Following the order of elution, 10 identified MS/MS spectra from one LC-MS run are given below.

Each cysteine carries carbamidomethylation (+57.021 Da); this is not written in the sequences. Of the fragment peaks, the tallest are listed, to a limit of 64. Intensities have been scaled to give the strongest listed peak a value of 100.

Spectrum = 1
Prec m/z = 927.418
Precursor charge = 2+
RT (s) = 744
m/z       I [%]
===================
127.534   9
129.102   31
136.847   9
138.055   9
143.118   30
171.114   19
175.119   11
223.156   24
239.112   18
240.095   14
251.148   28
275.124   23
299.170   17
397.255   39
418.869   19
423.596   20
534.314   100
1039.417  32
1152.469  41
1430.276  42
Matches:
#1 AVQQCHCSPHDHHLK (90%)
Calculated monoisotopic mass: 1852.8210 Da
Matched intensity: 44%
Order taken from the database: A1-V2, Q4-D11, H13-K15
Annotated peaks:
y1-H2O: 129.10
a2: 143.12
b2: 171.11
b3: 299.17
y3: 397.26
y4: 534.31

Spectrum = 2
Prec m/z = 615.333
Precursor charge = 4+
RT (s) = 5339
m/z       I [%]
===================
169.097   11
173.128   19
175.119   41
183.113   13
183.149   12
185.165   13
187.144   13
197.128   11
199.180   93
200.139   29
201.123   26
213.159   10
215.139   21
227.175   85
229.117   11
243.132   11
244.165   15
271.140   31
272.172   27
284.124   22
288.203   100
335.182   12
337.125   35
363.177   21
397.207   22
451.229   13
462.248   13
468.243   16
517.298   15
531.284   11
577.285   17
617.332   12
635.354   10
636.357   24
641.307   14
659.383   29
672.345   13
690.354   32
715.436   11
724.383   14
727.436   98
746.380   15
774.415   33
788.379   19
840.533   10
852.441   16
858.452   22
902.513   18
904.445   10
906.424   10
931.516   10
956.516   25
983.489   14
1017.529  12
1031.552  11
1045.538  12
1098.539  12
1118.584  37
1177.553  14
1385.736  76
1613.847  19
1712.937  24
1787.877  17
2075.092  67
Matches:
#1 GVNLPGAHVDLPAVSEKDKQDLR (99%)
Calculated monoisotopic mass: 2457.2976 Da
Matched intensity: 37%
Order taken from the database: G1-N3, P5-A7, D10-L11, P12-V14, Q20-D21
Annotated peaks:
y1: 175.12
b3: 271.14
y2: 288.20
int(PGAH): 363.18
int(DLPA): 397.21
int(PGAHV): 462.25
y4: 531.28
y16+++: 617.33
y5: 659.38
b21+++: 724.38
y6: 774.42
y7: 902.51
y8: 1031.55
y9: 1118.58
y12: 1385.74
y14: 1613.85
y15: 1712.94
y19: 2075.09

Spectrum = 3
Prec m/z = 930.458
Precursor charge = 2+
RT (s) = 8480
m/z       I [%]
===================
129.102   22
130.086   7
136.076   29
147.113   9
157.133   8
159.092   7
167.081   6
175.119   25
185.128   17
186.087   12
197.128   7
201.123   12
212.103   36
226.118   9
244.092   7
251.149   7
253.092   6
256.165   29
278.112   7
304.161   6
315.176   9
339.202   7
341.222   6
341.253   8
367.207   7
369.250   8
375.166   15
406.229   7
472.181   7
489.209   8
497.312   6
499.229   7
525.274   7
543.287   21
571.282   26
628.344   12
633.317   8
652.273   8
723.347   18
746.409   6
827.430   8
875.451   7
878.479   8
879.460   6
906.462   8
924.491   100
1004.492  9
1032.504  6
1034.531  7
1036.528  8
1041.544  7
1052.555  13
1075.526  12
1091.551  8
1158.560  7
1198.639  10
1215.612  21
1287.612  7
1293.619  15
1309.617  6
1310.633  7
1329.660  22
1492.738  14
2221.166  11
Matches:
#1 GVPNYNYQPGSLTFFR (90%)
Calculated monoisotopic mass: 1858.9002 Da
Matched intensity: 37%
Order taken from the database: G1-N4, G10-F15
Annotated peaks:
a2: 129.10
imm(Y): 136.08
y1: 175.12
int(PNY): 375.17
int(PNYN): 489.21
int(PNYNY): 652.27
y7: 827.43
y8: 924.49
y9-H2O: 1034.53
y9: 1052.56
y10: 1215.61
y11: 1329.66
y12: 1492.74

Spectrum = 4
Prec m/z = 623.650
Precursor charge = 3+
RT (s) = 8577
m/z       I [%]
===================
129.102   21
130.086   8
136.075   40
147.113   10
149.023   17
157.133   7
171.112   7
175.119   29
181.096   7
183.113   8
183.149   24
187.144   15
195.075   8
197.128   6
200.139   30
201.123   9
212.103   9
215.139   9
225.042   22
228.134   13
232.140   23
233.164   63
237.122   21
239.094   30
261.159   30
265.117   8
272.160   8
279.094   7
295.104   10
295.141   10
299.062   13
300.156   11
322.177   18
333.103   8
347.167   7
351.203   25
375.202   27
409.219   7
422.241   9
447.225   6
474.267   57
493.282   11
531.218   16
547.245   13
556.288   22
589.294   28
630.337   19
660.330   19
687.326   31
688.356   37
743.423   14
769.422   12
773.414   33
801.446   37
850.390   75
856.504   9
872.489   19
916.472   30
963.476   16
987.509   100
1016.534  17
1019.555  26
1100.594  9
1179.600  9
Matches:
#1 NPTITYYCLLHAFQK (90%)
Calculated monoisotopic mass: 1867.9291 Da
Matched intensity: 15%
Order taken from the database: N1-P2, T3-Y6, F13-Q14
Annotated peaks:
y1-H2O: 129.10
y1-NH3: 130.09
imm(Y): 136.08
y1: 147.11
b2-NH3: 195.08
b2: 212.10
b3-H2O: 295.14
y3: 422.24
y4: 493.28
y5: 630.34
y6: 743.42
y7: 856.50
y8: 1016.53
y9: 1179.60
Looks chimeric with: EGPIYMFFSR/2 at m/z 623.80, with y1 175.12, y3 409.22, y4 556.29, y5 687.33, y6 850.39, y7 963.48

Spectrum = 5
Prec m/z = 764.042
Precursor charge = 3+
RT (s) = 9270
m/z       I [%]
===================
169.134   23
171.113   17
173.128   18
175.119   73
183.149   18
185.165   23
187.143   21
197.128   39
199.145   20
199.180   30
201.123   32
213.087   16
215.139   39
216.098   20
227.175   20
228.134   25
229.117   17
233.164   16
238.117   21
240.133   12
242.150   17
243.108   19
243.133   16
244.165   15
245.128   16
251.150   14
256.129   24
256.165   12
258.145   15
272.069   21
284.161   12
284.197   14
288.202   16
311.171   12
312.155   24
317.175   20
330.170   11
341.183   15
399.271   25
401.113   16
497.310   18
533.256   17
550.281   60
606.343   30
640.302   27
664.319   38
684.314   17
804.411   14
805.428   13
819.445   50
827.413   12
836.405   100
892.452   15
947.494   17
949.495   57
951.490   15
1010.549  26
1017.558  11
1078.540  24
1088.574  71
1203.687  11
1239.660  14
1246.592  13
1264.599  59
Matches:
#1 ASNQASVPGTIGEELATNPFMR (90%)
Calculated monoisotopic mass: 2289.1059 Da
Matched intensity: 37%
Order taken from the database: A1-I11, G12-E13, A16-T17, P19-M21
Annotated peaks:
y1: 175.12
int(PGT-H2O): 238.12
int(ASV-H2O): 240.13
a3: 245.13
int(PGT): 256.13
int(ASV): 258.15
int(SVP): 284.16
int(SVPG): 341.18
y4-NH3: 533.26
y4: 550.28
b7-H2O: 640.30
y5: 664.32
y7: 836.41
y8: 949.50
y9: 1078.54
y11-H2O: 1246.59
y11: 1264.60

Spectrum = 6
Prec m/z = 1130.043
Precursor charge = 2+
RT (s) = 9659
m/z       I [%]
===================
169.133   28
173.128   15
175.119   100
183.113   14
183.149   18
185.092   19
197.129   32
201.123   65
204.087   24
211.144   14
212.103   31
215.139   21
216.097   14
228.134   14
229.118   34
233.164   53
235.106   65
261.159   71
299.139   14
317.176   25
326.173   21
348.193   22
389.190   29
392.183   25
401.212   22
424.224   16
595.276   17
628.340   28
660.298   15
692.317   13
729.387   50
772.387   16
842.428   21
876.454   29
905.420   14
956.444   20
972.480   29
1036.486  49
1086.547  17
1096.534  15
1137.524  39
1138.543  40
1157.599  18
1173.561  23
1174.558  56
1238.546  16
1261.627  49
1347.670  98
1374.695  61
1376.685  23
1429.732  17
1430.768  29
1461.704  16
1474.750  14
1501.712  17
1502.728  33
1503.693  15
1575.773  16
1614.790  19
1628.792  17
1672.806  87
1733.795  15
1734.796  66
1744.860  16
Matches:
#1 FIYYPNNPLTCFPNETIR (99%)
Calculated monoisotopic mass: 2258.0830 Da
Matched intensity: 31%
Order taken from the database: F1-I2, P5-N6, P8-L9, P13-I17
Annotated peaks:
y1: 175.12
a2: 233.16
b2: 261.16
b3: 424.22
y6: 729.39
y7: 876.45
y8: 1036.49
y9: 1137.52
y11: 1347.67
y12: 1461.70
y14: 1672.81

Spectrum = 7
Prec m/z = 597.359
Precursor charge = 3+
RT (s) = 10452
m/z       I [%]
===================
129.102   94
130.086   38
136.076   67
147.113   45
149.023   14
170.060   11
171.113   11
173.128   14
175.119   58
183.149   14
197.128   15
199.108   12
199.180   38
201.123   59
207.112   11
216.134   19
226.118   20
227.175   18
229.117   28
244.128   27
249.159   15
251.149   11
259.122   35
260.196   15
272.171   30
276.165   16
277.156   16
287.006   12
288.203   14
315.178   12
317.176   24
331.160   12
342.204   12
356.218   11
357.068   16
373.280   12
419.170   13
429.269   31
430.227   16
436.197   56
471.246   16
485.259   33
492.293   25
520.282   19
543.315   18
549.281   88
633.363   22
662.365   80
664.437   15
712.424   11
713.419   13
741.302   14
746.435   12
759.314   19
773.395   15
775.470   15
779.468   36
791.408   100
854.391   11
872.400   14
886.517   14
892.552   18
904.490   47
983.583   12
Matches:
#1 VSKDILELIDKYLIK (99%)
Calculated monoisotopic mass: 1789.0601 Da
Matched intensity: 23%
Order taken from the database: V1-D4, L6-L8, K11-Y12
Annotated peaks:
y1-H2O: 129.10
y1-NH3: 130.09
imm(Y): 136.08
y1: 147.11
y2: 260.20
y3: 373.28
b4: 430.23
b5: 543.32
y5: 664.44
y6: 779.47
y7: 892.55

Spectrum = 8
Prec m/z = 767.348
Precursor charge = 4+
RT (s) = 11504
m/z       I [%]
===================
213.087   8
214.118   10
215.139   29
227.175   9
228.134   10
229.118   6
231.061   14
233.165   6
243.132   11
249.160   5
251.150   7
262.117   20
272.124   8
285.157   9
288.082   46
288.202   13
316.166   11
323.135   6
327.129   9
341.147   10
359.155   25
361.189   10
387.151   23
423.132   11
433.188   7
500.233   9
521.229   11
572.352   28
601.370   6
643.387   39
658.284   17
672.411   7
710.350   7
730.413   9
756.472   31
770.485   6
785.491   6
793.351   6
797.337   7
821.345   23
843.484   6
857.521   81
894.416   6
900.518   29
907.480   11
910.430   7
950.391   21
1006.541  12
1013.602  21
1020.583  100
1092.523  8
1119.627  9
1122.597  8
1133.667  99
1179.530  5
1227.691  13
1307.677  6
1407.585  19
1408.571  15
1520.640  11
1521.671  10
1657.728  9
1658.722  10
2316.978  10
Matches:
#1 ELFNVFPDNWFHLGGDEVEYHCWR (90%)
Calculated monoisotopic mass: 3065.3555 Da
Matched intensity: 16%
Order taken from the database: E1-L2, F3-F6, P7-F11, G14-V18, C22-R24
Annotated peaks:
a2: 215.14
b2: 243.13
y3: 521.23
y4: 658.28
y5: 821.35
y6: 950.39
y11: 1407.59
y12: 1520.64
y13: 1657.73
y13 isotope: 1658.72
y18: 2316.98

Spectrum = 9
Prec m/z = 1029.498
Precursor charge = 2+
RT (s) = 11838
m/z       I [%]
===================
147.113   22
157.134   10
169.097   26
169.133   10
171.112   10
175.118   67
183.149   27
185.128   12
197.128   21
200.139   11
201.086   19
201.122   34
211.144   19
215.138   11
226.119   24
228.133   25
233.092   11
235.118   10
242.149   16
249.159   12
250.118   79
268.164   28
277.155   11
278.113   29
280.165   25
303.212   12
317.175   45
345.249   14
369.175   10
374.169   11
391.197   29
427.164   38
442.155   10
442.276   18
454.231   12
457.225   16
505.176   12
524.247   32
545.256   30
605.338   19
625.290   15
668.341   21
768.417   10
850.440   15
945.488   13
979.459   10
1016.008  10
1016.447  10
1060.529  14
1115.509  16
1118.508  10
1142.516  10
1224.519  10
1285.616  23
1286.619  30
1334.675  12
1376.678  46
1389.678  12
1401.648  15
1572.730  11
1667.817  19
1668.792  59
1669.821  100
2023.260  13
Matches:
#1 NYIPAVDGLVFMVDAYDR (90%)
Calculated monoisotopic mass: 2056.9928 Da
Matched intensity: 27%
Order taken from the database: N1-Y2, P4-D7, G8-L9, F11-D14, A15-D17
Annotated peaks:
y1: 175.12
a2: 250.12
int(PAV): 268.16
b2: 278.11
b3-NH3: 374.17
b3: 391.20
y4: 524.25
y8: 1016.45
y9: 1115.51
y11: 1285.62
y11 isotope: 1286.62
y15: 1667.82

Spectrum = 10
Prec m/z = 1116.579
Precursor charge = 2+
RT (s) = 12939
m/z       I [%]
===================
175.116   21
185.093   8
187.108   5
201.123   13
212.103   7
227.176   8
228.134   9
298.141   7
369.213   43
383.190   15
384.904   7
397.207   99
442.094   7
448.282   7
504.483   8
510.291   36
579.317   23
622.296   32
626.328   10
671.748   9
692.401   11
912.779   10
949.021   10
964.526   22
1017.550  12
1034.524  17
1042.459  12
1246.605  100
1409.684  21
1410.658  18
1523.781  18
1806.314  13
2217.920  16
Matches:
#1 [-17.0265]-QSVVISLLYPDIAIDEFGNR (90%)
Calculated monoisotopic mass: 2231.1474 Da
Matched intensity: 68%
Order taken from the database: Q1-S2, S6-L8, P10-D11, I12-D15, E16-N19
Annotated peaks:
y1: 175.12
int(SV): 187.11
int(IS): 201.12
int(LL): 227.18
b3: 298.14
a4: 369.21
b4: 397.21
b5: 510.29
b6-H2O: 579.32
y5: 622.30
b7-H2O: 692.40
y18++: 1017.55
y9: 1034.52
y11: 1246.61
y12: 1409.68

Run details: Biological source: Schistosoma mansoni. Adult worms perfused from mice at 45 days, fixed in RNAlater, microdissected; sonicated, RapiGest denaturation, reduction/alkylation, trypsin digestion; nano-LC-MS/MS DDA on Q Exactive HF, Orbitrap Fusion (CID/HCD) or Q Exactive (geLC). Proteolysis: trypsin.